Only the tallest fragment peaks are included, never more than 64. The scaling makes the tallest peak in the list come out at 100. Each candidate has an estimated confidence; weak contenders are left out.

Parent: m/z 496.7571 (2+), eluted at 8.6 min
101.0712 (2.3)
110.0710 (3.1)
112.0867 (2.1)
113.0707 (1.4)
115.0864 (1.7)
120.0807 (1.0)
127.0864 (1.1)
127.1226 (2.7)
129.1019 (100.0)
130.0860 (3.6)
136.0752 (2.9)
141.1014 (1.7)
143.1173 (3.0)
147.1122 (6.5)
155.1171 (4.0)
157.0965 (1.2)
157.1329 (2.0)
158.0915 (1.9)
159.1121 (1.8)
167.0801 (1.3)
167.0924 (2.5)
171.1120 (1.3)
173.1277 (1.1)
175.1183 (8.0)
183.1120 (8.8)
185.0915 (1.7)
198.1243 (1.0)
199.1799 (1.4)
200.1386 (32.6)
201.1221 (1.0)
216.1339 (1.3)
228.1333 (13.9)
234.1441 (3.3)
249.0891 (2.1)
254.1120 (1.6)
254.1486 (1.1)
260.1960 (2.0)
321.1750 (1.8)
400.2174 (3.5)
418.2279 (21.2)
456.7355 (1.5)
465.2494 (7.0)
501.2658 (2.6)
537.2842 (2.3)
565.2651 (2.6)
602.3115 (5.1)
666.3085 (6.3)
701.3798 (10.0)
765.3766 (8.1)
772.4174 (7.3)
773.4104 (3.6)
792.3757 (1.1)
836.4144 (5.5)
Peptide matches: {"[Carbamidomethyl]-VAVTM[Oxidation]PSSK": 0.90}
Mods: carbamidomethylation on the N-terminus and oxidation on M5
Chemical formula: C41H73N11O15S
Observed mass: 991.500 Da
Peak annotations:
129.10 → a1
130.09 → y1-NH3
143.12 → AV-CO internal
147.11 → y1
157.10 → b1
167.08 → PS-H2O internal
171.11 → AV internal
173.13 → VT-CO internal
183.11 → VT-H2O internal
185.09 → PS internal
200.14 → a2
201.12 → VT internal
216.13 → y2-H2O
228.13 → b2
234.14 → y2
249.09 → TM[Oxidation] internal
321.18 → y3
400.22 → y4-H2O
418.23 → y4
501.27 → y5-CH4SO
565.27 → y5
602.31 → y6-CH4SO
666.31 → y6
701.38 → y7-CH4SO
765.38 → y7
772.42 → y8-CH4SO
836.41 → y8

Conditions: Proteins were cut into peptides with trypsin. These are HCD spectra acquired on Q Exactive HF.